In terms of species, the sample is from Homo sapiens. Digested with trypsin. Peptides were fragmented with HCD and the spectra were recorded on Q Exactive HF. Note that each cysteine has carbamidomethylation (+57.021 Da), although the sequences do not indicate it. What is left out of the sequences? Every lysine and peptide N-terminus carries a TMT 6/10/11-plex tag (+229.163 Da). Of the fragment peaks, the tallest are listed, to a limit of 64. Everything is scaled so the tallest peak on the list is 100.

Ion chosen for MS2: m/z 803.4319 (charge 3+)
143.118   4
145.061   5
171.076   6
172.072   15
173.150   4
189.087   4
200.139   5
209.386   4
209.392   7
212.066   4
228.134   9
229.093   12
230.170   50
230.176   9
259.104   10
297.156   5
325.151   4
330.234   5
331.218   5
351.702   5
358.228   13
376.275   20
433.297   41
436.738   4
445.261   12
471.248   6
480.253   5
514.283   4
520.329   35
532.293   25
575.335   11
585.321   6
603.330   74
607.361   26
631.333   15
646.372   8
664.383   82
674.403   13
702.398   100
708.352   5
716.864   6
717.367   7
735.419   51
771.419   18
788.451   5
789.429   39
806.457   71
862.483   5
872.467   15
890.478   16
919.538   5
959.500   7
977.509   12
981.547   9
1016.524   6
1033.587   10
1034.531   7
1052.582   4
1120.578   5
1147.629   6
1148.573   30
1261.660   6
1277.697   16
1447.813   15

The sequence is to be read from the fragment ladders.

Precursor m/z = 803.4319, charge = 3+, neutral mass = 2407.274 Da.

y ladder, read from the C-terminal end, beginning with water plus a proton (19.018):
y1 376.275: +357.257 = K(+229.16)
y2 433.297: +57.022 = G
y3 520.329: +87.032 = S
y4 607.361: +87.032 = S
y5 664.383: +57.022 = G
y6 735.419: +71.036 = A
y7 806.457: +71.038 = A
y8 919.538: +113.081 = L/I
y? 1033.587: +114.049 = possibly N, or G + G
y? 1147.629: +114.042 = N
From: last y ion; to: whole peptide (MH+); difference: 1260.65 = an unassigned stretch

Start at 1.007 (a proton) and follow the b series from the N-terminus:
b1 358.228: +357.221 = Q with the terminal +229.16
b2 445.261: +87.033 = S
b3 532.293: +87.032 = S
b4 603.330: +71.037 = A
b5 702.398: +99.068 = V
b6 789.429: +87.031 = S
b7 890.478: +101.049 = T
b8 977.509: +87.031 = S
b9 1034.531: +57.022 = G
b10 1148.573: +114.042 = N
b11 1261.660: +113.087 = L/I

So far the sequence reads QSSAVSTSGNLN[114.049]LAAGSSGK, with masses in place of the unread parts. L is written for L/I.

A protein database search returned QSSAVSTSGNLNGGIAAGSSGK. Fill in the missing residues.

114.049 Da is GG, whose residues add up to 114.043.
Peptide mass: 2407.271 Da (calculated).

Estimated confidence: 99%
Fragment matches: 376.275 y1 | 433.297 y2 | 520.329 y3 | 607.361 y4 | 664.383 y5 | 735.419 y6 | 806.457 y7 | 919.538 y8 | 1033.587 y10 | 1147.629 y11 | 358.228 b1 | 445.261 b2 | 532.293 b3 | 603.330 b4 | 702.398 b5 | 789.429 b6 | 890.478 b7 | 977.509 b8 | 1034.531 b9 | 1148.573 b10 | 1261.660 b11 | 646.372 y5-H2O | 788.451 y7-H2O | 514.283 b3-H2O | 585.321 b4-H2O | 771.419 b6-H2O | 872.467 b7-H2O | 959.500 b8-H2O | 1016.524 b9-H2O | 330.234 a1 | 575.335 a4 | 674.403 a5 | 862.483 a7 | 1120.578 a10 | 145.061 int. SG | 171.076 int. ST-H2O | 172.072 int. GN | 189.087 int. ST | 200.139 int. NL-CO | 228.134 int. NL | 229.093 int. NGG | 259.104 int. SGN | 230.170 cleaved tag